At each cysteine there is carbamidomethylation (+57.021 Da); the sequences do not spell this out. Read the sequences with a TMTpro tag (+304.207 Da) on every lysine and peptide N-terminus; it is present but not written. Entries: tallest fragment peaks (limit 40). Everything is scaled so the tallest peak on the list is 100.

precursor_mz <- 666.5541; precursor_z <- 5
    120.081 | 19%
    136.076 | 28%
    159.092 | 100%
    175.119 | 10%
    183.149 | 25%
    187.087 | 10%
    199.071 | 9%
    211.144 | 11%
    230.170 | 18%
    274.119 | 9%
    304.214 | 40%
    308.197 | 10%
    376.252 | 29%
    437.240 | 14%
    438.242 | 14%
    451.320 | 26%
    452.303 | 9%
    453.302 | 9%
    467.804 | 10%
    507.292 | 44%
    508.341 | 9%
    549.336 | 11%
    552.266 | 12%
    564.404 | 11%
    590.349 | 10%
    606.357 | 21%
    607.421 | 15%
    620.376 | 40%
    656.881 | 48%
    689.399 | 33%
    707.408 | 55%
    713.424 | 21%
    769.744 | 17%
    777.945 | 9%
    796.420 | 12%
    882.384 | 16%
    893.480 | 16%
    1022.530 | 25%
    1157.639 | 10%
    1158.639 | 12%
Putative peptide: AMLSWEPPLEDGGSEITNYIVDKR, 0.99
Modifications: only the fixed ones
Calculated monoisotopic mass: 3327.7306 Da
Precursor error: +1.0 ppm
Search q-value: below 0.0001
Protein match: Titin (TTN, Q8WZ42)
Location: 20332-20355
Measured neutral mass: 3327.734 Da
Residues the ladder does not order: P7-S14, I20-D22
Identified fragments: immonium Y = 136.076, immonium W = 159.092, y1 = 175.119, int. PL-28 = 183.149, int. PL = 211.144, int. SW = 274.119, y2^2+ = 304.214, int. PPL = 308.197, b1 = 376.252, int. EPPL = 437.240, y5^2+ = 467.804, b2 = 507.292, y6^2+ = 549.336, int. PPLED = 552.266, y7^2+ = 606.357, y2 = 607.421, b3 = 620.376, y8^2+ = 656.881, b4-18 = 689.399, b4 = 707.408, y9^2+ = 713.424, y18^3+ = 769.744, y10^2+ = 777.945, b5 = 893.480, b6 = 1022.530

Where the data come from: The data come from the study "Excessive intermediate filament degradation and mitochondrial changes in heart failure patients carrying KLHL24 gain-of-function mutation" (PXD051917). The sample analysed here came from Homo sapiens. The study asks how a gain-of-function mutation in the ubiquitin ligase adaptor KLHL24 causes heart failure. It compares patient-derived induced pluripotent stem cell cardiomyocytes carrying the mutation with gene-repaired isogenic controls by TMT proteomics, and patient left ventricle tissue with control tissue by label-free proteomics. Protease: trypsin. Instrument: Orbitrap Exploris 480 (fragmentation by HCD).